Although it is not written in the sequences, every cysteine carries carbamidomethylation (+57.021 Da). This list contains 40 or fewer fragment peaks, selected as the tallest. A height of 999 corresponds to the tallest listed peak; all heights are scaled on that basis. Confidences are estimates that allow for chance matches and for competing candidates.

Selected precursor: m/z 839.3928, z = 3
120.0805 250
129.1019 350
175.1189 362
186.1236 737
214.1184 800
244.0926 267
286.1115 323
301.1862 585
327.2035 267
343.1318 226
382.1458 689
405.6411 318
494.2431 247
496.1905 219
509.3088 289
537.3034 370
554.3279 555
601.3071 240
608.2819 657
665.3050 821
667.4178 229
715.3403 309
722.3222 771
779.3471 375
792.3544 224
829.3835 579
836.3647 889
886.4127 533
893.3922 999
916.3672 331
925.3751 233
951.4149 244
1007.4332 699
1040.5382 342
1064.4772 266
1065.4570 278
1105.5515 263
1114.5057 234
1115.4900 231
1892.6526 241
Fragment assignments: 175.1189: y1 | 186.1236: a2 | 214.1184: b2 | 327.2035: b3 | 494.2431: y4 | 537.3034: b6-NH3 | 554.3279: b6 | 601.3071: y7-CH4SO | 608.2819: y6 | 665.3050: y7 | 667.4178: b7 | 722.3222: y8 | 779.3471: y9 | 836.3647: y10 | 886.4127: y12-CH4SO | 893.3922: y11 | 916.3672: y27-H2O 2+ | 925.3751: y27 2+ | 1007.4332: y13 | 1114.5057: y16-CH4SO
Likeliest peptide: NVLGGLISGAGGGGGGGGGGGGGGGGGGGGTAM[Oxidation]R (probable, 90%)
Mods: oxidation on M33; Formula: C97H162N38O39S; Theoretical neutral mass: 2515.1582 Da; Precursor mass error: -0.7 ppm; Matched intensity: 61%; Bond coverage: 13 of 33; Protein: Calpain small subunit 1 (CAPNS1, P04632); Precursor neutral mass: 2515.157 Da

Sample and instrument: The biological source of the sample is Homo sapiens. Fragmentation by HCD.